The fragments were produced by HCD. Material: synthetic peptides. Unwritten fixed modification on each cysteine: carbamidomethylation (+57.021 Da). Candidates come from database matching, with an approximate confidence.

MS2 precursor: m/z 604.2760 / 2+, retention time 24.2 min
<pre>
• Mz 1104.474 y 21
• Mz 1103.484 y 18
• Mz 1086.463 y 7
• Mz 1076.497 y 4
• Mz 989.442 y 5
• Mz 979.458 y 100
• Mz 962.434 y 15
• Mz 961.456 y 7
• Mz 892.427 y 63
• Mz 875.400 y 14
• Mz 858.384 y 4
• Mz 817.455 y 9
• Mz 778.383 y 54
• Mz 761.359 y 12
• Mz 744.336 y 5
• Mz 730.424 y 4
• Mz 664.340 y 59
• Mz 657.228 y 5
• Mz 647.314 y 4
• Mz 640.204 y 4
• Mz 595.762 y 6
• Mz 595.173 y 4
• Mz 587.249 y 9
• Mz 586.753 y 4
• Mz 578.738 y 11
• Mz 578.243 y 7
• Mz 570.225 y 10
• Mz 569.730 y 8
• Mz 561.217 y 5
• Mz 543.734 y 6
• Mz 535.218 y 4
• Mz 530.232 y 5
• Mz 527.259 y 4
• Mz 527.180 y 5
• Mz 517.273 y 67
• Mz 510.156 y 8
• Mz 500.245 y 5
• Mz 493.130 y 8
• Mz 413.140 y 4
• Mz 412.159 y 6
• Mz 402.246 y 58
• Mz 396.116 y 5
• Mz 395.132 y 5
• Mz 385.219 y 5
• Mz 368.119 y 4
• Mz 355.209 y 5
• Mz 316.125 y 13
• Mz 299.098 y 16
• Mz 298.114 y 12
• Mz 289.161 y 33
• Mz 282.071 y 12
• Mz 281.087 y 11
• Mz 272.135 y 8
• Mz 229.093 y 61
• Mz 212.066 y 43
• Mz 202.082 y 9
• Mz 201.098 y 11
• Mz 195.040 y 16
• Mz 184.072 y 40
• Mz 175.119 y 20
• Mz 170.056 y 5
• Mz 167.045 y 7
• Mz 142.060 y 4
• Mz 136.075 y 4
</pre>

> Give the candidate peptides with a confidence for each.
NNSNNFDLNR
How sure: 99%

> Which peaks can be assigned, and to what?
979.46 y8; 517.27 y4; 892.43 y7; 229.09 b2; 664.34 y5; 402.25 y3; 778.38 y6; 212.07 b2-NH3; 184.07 int(NS-H2O); 289.16 y2; 175.12 y1; 299.10 b3-NH3; 962.43 y8-NH3; 875.40 y7-NH3; 316.13 b3; 298.11 b3-H2O; 761.36 y6-NH3; 201.10 a2; 202.08 int(NS); 272.14 y2-NH3; 961.46 y8-H2O; 595.76 parent-NH3 2+; 412.16 b4-H2O; 385.22 y3-NH3; 500.25 y4-NH3; 527.18 b5-NH3; 413.14 b4-NH3; 647.31 y5-NH3